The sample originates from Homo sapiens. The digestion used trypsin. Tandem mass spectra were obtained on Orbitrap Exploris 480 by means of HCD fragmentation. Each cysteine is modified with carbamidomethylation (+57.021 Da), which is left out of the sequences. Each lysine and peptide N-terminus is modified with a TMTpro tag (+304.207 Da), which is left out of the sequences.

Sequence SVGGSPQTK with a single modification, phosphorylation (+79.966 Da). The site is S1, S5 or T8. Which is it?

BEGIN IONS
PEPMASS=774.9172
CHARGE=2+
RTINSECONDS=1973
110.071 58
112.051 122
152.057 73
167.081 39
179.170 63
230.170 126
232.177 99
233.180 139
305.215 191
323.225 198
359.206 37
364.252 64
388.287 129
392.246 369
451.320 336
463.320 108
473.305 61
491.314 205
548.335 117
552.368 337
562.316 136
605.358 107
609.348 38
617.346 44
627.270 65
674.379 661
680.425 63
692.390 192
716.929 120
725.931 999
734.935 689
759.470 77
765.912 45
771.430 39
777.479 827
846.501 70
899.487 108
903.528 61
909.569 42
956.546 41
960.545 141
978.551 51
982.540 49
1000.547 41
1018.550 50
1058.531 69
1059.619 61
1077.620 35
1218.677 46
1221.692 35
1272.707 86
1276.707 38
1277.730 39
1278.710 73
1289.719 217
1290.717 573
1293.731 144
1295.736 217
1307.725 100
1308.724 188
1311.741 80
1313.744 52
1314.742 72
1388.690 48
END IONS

Site assignment: S5 (SVGGS[Phospho]PQTK). A fit to y2 at 552.368, y3 at 680.425 and y4 at 777.479 is obtained with S5 and not with T8. Putting the modification on S5 matches b1 at 392.246, b2 at 491.314 and b3 at 548.335; putting it on S1 does not.

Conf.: 99%
Peak identities: 305.22 (intact tag), 364.25 (a1), 392.25 (b1), 451.32 (y1), 463.32 (a2), 473.31 (b2-18), 491.31 (b2), 548.34 (b3), 552.37 (y2), 605.36 (b4), 674.38 (b5-98), 680.43 (y3), 725.93 (precursor-98^2+), 759.47 (y4-18), 765.91 (precursor-18^2+), 771.43 (b6-98), 777.48 (y4), 846.50 (y5-98), 899.49 (b7-98), 903.53 (y6-98), 960.55 (y7-98), 1000.55 (b8-98), 1059.62 (y8-98)